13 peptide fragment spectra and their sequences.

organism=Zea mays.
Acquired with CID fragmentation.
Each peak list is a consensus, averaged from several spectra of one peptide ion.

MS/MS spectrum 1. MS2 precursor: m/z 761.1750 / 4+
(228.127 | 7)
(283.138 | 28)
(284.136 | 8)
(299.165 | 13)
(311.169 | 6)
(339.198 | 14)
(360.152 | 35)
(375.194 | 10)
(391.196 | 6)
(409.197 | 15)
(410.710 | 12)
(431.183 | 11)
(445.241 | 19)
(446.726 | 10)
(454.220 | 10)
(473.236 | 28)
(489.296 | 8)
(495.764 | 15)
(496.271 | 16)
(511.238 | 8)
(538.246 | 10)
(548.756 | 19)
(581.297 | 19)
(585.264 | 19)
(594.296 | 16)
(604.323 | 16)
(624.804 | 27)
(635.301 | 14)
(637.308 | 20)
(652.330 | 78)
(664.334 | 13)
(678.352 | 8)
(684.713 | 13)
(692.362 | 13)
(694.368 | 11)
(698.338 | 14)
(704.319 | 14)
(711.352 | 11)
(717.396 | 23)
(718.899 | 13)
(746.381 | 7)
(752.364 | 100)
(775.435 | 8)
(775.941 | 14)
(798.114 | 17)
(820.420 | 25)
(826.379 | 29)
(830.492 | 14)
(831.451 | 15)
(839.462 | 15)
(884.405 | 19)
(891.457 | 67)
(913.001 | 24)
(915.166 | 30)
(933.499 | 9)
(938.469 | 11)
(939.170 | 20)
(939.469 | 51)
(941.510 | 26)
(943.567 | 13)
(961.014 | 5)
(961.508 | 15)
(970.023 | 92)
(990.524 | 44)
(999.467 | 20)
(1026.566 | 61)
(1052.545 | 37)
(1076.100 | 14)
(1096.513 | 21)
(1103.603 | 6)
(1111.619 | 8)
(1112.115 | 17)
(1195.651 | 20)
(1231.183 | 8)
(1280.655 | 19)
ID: VQAPGQAPAAVIGGFQLENHLLLLDVDKK, probability 99%
Matched peaks: 228.127 is b2, 283.138 is int(PGQ), 284.136 is int(PGQ) 13C, 299.165 is b3, 311.169 is int(APAA), 339.198 is int(PAAV), 375.194 is int(IGGF), 489.296 is y4, 581.297 is b6, 604.323 is y5, 635.301 is b7-NH3, 652.330 is b7, 684.713 is y18^3, 717.396 is y6, 718.899 is y12^2, 775.435 is y13^2, 775.941 is y13^2 13C, 820.420 is b9, 830.492 is y7, 839.462 is y14^2, 891.457 is b10, 913.001 is y15^2, 915.166 is y26^3, 941.510 is y16^2, 943.567 is y8, 961.014 is y17-H2O^2, 961.508 is y17-NH3^2, 970.023 is y17^2, 990.524 is b11, 1026.566 is y18^2, 1076.100 is y19^2, 1103.603 is b12, 1111.619 is y20^2, 1112.115 is y20^2 13C, 1195.651 is y22^2, 1231.183 is y23^2

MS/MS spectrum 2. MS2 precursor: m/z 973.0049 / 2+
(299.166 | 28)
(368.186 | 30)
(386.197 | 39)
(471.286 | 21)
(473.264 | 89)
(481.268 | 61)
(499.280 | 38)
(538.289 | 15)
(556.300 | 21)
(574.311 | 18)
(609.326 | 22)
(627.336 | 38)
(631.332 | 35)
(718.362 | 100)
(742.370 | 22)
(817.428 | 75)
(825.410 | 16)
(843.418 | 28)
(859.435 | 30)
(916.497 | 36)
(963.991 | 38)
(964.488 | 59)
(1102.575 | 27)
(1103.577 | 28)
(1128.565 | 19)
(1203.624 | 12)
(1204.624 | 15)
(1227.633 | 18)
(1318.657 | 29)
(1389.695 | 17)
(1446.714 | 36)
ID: VQASIGAN(+0.98)TWVVSGTPQTK, probability 99%
Matched peaks: 299.166 is b3, 368.186 is b4-H2O, 386.197 is b4, 471.286 is a5, 473.264 is y4, 481.268 is b5-H2O, 499.280 is b5, 538.289 is b6-H2O, 556.300 is b6, 574.311 is y5, 609.326 is b7-H2O, 627.336 is b7, 631.332 is y6, 718.362 is y7, 742.370 is b8, 817.428 is y8, 825.410 is b9-H2O, 843.418 is b9, 859.435 is y17^2, 916.497 is y9, 963.991 is parent-H2O^2, 964.488 is parent-NH3^2, 1102.575 is y10, 1103.577 is y10 13C, 1128.565 is b11, 1203.624 is y11, 1204.624 is y11 13C, 1227.633 is b12, 1318.657 is y12, 1389.695 is y13, 1446.714 is y14

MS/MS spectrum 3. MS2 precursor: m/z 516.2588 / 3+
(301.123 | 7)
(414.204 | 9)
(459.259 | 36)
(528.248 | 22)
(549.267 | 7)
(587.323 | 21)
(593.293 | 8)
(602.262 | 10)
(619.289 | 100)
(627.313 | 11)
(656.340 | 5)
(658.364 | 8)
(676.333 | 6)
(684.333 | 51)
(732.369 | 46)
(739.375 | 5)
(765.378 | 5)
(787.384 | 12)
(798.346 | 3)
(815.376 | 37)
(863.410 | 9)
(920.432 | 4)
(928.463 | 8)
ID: YHINVGMLC(+57.02)GQVR, probability 99%
Matched peaks: 301.123 is b2, 414.204 is b3, 459.259 is y4, 528.248 is b4, 602.262 is y5-NH3, 619.289 is y5, 627.313 is b5, 656.340 is a6, 684.333 is b6, 732.369 is y6, 787.384 is a7, 798.346 is b7-NH3, 815.376 is b7, 863.410 is y7, 920.432 is y8, 928.463 is b8

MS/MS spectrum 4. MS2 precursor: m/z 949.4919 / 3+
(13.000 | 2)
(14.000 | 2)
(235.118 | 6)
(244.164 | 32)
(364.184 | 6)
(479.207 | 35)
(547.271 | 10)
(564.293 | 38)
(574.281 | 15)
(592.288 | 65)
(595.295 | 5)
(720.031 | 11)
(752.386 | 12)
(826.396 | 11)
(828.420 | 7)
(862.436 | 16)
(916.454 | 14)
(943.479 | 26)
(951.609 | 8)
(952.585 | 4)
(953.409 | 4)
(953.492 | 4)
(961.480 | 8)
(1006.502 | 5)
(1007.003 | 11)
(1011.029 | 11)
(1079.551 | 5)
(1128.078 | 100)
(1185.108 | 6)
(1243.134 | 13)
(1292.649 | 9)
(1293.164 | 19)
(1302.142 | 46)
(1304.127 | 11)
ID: VYTDIPHVEEFLTRPEFVLTTDPK, probability 90%
Matched peaks: 235.118 is int(PH), 244.164 is y2, 364.184 is b3, 479.207 is b4, 564.293 is a5, 574.281 is b5-H2O, 592.288 is b5, 826.396 is b7, 828.420 is y21^3, 916.454 is y23^3, 943.479 is parent-H2O^3, 961.480 is y16^2, 1011.029 is y17^2, 1079.551 is y18^2, 1128.078 is y19^2, 1185.108 is b20-H2O^2, 1292.649 is y22^2, 1293.164 is y22^2 13C, 1302.142 is b22^2

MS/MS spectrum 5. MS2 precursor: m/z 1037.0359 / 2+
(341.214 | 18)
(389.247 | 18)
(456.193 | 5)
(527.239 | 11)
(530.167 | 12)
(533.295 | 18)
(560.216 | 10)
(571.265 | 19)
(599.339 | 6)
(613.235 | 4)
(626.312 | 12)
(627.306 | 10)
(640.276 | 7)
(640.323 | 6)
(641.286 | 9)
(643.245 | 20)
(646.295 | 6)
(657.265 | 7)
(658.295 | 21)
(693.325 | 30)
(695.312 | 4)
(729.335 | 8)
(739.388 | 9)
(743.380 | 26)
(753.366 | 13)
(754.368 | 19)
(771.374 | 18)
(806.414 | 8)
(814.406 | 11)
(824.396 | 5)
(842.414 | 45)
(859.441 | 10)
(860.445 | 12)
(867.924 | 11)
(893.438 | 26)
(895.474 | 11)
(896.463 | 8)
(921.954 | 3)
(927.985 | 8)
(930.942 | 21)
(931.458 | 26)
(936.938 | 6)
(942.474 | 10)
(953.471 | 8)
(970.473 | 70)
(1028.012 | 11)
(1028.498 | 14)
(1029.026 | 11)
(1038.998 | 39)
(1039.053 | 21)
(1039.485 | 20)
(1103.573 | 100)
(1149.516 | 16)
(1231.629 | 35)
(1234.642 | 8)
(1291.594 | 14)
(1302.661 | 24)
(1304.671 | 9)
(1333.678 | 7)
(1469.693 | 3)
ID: VIQDDSLAQPLSLC(+57.02)GSTLR, probability 99%
Matched peaks: 341.214 is b3, 389.247 is y3, 533.295 is y5, 571.265 is b5, 640.276 is b6-H2O, 658.295 is b6, 693.325 is y6, 743.380 is y14-NH3^2, 753.366 is b7-H2O, 771.374 is b7, 806.414 is y7, 824.396 is b8-H2O, 842.414 is b8, 893.438 is y8, 921.954 is y17-H2O^2, 930.942 is y17^2, 931.458 is y17^2 13C, 942.474 is a9, 970.473 is b9, 1028.012 is parent-H2O^2, 1028.498 is parent-NH3^2, 1103.573 is y10, 1231.629 is y11, 1302.661 is y12

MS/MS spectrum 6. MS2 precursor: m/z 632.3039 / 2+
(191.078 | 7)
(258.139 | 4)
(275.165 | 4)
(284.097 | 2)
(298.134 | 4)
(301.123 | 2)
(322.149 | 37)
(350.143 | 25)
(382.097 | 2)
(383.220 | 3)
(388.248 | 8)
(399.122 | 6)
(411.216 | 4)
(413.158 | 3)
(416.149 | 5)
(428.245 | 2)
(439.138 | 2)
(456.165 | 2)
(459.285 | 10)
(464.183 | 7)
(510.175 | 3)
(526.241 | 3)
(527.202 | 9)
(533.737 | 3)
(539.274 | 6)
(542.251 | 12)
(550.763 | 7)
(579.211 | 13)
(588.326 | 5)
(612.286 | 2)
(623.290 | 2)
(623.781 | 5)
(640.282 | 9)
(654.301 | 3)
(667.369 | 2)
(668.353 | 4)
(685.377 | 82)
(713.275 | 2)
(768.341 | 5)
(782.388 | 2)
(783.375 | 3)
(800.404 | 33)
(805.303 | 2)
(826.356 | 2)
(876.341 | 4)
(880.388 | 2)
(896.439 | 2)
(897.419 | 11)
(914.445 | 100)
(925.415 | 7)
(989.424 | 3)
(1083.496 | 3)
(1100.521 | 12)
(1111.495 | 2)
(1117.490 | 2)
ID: YWNDPEALQK, probability 99%
Matched peaks: 258.139 is y2-NH3, 275.165 is y2, 298.134 is int(PEA), 301.123 is int(WN), 322.149 is a2, 350.143 is b2, 388.248 is y3, 411.216 is int(PEAL), 413.158 is int(DPEA), 416.149 is int(WND), 456.165 is int(NDPE), 459.285 is y4, 464.183 is b3, 539.274 is int(PEALQ), 542.251 is y9-NH3^2, 550.763 is y9^2, 579.211 is b4, 588.326 is y5, 623.290 is parent-H2O^2, 623.781 is parent-NH3^2, 667.369 is y6-H2O, 668.353 is y6-NH3, 685.377 is y6, 782.388 is y7-H2O, 783.375 is y7-NH3, 800.404 is y7, 805.303 is b6, 876.341 is b7, 896.439 is y8-H2O, 897.419 is y8-NH3, 914.445 is y8, 989.424 is b8, 1083.496 is y9-NH3, 1100.521 is y9

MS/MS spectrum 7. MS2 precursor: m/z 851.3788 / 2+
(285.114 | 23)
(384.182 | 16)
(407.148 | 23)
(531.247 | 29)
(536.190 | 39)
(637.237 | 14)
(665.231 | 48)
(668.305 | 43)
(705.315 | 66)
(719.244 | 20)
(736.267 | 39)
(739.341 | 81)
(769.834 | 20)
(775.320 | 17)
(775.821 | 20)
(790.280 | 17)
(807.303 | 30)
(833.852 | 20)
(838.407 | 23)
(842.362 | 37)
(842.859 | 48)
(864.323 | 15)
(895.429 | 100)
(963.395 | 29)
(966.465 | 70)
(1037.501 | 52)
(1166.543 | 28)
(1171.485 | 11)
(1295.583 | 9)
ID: YENEEAAGVAHFVEH, probability 99%
Matched peaks: 285.114 is y2, 384.182 is y3, 407.148 is b3, 531.247 is y4, 536.190 is b4, 637.237 is a5, 665.231 is b5, 668.305 is y5, 705.315 is y13^2, 719.244 is b6-NH3, 736.267 is b6, 739.341 is y6, 769.834 is y14^2, 790.280 is b7-NH3, 807.303 is b7, 838.407 is y7, 842.362 is parent-H2O^2, 842.859 is parent-NH3^2, 864.323 is b8, 895.429 is y8, 963.395 is b9, 966.465 is y9, 1037.501 is y10, 1166.543 is y11, 1171.485 is b11, 1295.583 is y12

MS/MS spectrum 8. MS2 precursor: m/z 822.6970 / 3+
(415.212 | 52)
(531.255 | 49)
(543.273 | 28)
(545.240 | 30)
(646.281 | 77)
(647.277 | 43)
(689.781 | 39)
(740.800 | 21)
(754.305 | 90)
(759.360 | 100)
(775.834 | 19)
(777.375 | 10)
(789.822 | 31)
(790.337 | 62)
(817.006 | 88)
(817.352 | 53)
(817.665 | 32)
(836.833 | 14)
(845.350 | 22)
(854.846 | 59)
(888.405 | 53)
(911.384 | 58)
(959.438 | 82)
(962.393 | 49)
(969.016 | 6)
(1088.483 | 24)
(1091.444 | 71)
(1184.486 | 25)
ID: VSVEQPHDNDQEEAELDQNNR, probability 90%
Matched peaks: 415.212 is b4, 531.255 is y4, 543.273 is b5, 646.281 is y5, 647.277 is y5 13C, 689.781 is b12^2, 754.305 is b13^2, 759.360 is y6, 777.375 is b7, 789.822 is b14^2, 817.006 is parent-NH3^3, 817.352 is parent-NH3^3 13C, 836.833 is y14-NH3^2, 845.350 is y14^2, 888.405 is y7, 959.438 is y8, 962.393 is y16^2, 1088.483 is y9

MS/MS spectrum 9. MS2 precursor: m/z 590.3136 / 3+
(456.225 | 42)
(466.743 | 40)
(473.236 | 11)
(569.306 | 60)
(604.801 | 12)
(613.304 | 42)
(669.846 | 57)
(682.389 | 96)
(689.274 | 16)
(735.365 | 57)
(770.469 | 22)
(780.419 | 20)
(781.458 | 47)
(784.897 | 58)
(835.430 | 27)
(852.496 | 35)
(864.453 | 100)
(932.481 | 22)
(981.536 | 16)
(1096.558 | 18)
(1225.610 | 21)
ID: TVVMLEDEAVILHSGR, probability 99%
Matched peaks: 456.225 is y4, 473.236 is int(VMLE), 569.306 is y5, 613.304 is y11^2, 669.846 is y12^2, 682.389 is y6, 735.365 is y13^2, 781.458 is y7, 784.897 is y14^2, 852.496 is y8, 981.536 is y9, 1096.558 is y10, 1225.610 is y11

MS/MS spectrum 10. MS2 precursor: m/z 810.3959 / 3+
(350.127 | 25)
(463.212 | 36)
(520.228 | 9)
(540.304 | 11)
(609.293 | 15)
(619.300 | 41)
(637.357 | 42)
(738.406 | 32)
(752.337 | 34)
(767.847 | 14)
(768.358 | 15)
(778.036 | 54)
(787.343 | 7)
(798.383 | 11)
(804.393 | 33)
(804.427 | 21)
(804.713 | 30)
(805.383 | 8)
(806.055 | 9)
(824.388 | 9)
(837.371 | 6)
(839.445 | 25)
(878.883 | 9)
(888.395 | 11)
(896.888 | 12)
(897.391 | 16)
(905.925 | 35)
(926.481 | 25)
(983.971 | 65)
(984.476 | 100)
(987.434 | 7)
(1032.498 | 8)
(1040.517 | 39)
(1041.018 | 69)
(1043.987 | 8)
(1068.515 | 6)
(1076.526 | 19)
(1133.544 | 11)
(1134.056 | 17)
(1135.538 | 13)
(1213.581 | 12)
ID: YN(+0.98)AIGVYLHNAGGGDSTTPTLLGH, probability 99%
Matched peaks: 350.127 is b3, 463.212 is b4, 520.228 is b5, 540.304 is y5, 609.293 is b11^2, 619.300 is b6, 637.357 is y6, 738.406 is y7, 752.337 is b15^2, 767.847 is y16^2, 768.358 is y16^2 13C, 787.343 is b16-NH3^2, 804.713 is parent-NH3^3, 824.388 is y17^2, 837.371 is b17-H2O^2, 839.445 is y8, 888.395 is b18-NH3^2, 896.888 is b18^2, 897.391 is b18^2 13C, 905.925 is y18^2, 926.481 is y9, 983.971 is y20^2, 984.476 is y20^2 13C, 987.434 is b20-NH3^2, 1032.498 is b9, 1040.517 is y21^2, 1041.018 is y21^2 13C, 1043.987 is b21-NH3^2, 1133.544 is y23^2, 1134.056 is y23^2 13C

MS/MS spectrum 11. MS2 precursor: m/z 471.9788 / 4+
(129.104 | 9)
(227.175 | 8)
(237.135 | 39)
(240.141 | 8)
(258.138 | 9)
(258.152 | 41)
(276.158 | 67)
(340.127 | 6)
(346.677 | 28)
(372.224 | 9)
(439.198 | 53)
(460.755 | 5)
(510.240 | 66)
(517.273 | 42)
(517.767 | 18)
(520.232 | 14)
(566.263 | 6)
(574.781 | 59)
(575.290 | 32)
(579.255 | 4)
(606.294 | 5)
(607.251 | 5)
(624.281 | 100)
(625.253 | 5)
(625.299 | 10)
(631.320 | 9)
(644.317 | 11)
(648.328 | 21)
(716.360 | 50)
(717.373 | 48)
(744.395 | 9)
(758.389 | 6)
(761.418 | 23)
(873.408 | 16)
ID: VHSDANLDNGTIKEDEK, probability 99%
Matched peaks: 129.104 is y1-H2O, 237.135 is b2, 258.152 is y2-H2O, 276.158 is y2, 340.127 is int(HSD), 439.198 is b4, 510.240 is b5, 517.273 is y9^2, 517.767 is y9^2 13C, 520.232 is y4, 566.263 is y10-NH3^2, 574.781 is y10^2, 575.290 is y10^2 13C, 607.251 is b6-NH3, 624.281 is b6, 631.320 is y11^2, 648.328 is y5, 744.395 is y6-NH3, 761.418 is y6

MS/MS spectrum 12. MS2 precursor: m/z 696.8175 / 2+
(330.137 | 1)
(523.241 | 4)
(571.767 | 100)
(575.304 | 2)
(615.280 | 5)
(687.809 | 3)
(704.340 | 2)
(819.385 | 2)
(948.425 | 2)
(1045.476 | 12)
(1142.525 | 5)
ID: YSPPEN(+0.98)EEIASR, probability 99%
Matched peaks: 330.137 is b3-H2O, 523.241 is y9^2, 571.767 is y10^2, 575.304 is y5, 615.280 is y11^2, 687.809 is parent-H2O^2, 704.340 is y6, 819.385 is y7, 948.425 is y8, 1045.476 is y9, 1142.525 is y10

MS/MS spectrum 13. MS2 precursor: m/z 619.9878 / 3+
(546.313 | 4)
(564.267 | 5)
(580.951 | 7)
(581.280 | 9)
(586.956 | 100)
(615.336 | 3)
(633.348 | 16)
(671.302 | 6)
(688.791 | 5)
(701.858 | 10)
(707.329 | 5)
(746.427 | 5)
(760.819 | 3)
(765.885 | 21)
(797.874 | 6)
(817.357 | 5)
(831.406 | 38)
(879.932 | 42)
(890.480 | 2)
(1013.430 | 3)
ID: VPMQRPDSGGSLSQATVK, probability 90%
Matched peaks: 546.313 is y5, 586.956 is y17^3, 615.336 is y6-H2O, 633.348 is y6, 701.858 is y14^2, 746.427 is y7, 765.885 is y15^2, 797.874 is b16-H2O^2, 831.406 is y16^2, 879.932 is y17^2, 890.480 is y9